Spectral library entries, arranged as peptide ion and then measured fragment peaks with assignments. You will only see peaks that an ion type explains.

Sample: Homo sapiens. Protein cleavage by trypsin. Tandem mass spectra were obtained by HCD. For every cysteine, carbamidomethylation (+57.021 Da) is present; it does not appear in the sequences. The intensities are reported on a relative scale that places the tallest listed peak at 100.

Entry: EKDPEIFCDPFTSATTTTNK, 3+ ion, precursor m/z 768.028
227.102   30 "b4-NH3 2+"; 240.135   27 "b2-H2O"; 261.159   23 "y2"; 342.133   23 "int(DPE)"; 423.134   33 "int(FCD)"
463.253   24 "y4"; 564.303   26 "y5"; 575.792   27 "y11-H2O 2+"; 665.350   58 "y6"; 694.345   46 "b6-H2O"
712.355   30 "b6"; 719.358   25 "y7-NH3"; 736.387   52 "y7"; 762.313   21 "int(PEIFCD)"; 823.418   93 "y8"
841.417   20 "b7-H2O"; 924.466   100 "y9"; 1071.540   31 "y10"; 1134.474   37 "b9"; 1168.588   48 "y11"
P(correct): 90%